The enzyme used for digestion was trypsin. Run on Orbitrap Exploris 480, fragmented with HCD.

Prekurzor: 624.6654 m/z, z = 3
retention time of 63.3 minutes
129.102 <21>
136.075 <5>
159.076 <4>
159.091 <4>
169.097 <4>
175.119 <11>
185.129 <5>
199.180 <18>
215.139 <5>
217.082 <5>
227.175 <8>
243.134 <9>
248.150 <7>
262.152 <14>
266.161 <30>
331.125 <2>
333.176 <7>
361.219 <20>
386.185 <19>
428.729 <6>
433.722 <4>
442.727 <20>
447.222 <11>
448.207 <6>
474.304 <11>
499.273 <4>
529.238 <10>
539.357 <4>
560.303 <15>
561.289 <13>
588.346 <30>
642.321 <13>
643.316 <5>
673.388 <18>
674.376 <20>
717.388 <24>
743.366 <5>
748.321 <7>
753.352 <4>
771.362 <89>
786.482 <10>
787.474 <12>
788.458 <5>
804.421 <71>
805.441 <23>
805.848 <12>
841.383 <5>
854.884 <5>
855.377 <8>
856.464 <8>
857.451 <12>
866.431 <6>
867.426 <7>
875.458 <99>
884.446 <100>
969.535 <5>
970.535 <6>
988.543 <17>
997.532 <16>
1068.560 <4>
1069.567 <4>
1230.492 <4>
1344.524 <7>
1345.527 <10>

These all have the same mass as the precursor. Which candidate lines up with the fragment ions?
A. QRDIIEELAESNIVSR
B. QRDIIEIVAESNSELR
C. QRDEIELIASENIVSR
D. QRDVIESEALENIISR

QRDEIELIASENIVSR, choice C. Matched ions (b and y): 13 for A, 1 for B, 18 for C and 2 for D.

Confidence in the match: 0.99
Peak assignments: 175.119 [y1], 262.152 [y2], 361.219 [y3], 474.304 [y4], 588.346 [y5], 717.388 [y6], 804.421 [y7], 875.458 [y8], 988.543 [y9], 529.238 [b4], 642.321 [b5], 771.362 [b6], 386.185 [b6^2+], 884.446 [b7], 442.727 [b7^2+], 997.532 [b8], 499.273 [b8^2+], 1068.560 [b9], 857.451 [y8-H2O], 970.535 [y9-H2O], 753.352 [b6-H2O], 866.431 [b7-H2O], 867.426 [b7-NH3], 433.722 [b7-H2O^2+], 743.366 [a6], 969.535 [a8], 159.076 [int. AS], 185.129 [int. IA], 199.180 [int. LI-CO], 215.139 [int. EI-CO], 217.082 [int. SE], 227.175 [int. LI], 243.134 [int. EI], 331.125 [int. SEN], 1069.567 [b9 M+1]